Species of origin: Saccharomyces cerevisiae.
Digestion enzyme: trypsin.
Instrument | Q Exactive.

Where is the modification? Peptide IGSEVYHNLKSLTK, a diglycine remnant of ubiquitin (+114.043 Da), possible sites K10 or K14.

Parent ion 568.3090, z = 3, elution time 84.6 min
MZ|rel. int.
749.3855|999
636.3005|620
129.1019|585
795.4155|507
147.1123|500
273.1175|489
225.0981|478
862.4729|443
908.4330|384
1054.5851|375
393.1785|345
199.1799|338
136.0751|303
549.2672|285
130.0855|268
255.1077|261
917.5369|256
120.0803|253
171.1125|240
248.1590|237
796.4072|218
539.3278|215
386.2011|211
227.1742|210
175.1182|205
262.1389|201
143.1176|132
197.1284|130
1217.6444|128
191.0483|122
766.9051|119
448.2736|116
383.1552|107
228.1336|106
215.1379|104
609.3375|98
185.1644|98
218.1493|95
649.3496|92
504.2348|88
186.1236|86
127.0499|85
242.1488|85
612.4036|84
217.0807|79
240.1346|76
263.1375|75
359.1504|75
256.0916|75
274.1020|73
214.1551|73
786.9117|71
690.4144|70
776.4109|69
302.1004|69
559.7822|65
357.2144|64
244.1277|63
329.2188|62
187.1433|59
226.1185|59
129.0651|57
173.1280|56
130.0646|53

Checked against y1 at 147.1123, y2 at 248.1590 and y4 at 448.2736: K10 fits, no fit for K14. The peptide is IGSEVYHNLK(gg)SLTK, with the modification on K10.

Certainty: probable
Matched peaks:
mz,ion
129.10,y1-H2O
130.09,y1-NH3
136.08,Imm-Y
143.12,a2
147.11,y1
171.11,b2
240.13,b3-H2O
248.16,y2
256.09,int GSE-H2O
274.10,int GSE
448.27,y4
609.34,y9++
690.41,y5
766.91,y12++
786.91,y13-NH3++
795.42,y13++
917.54,y7
1054.59,y8
1217.64,y9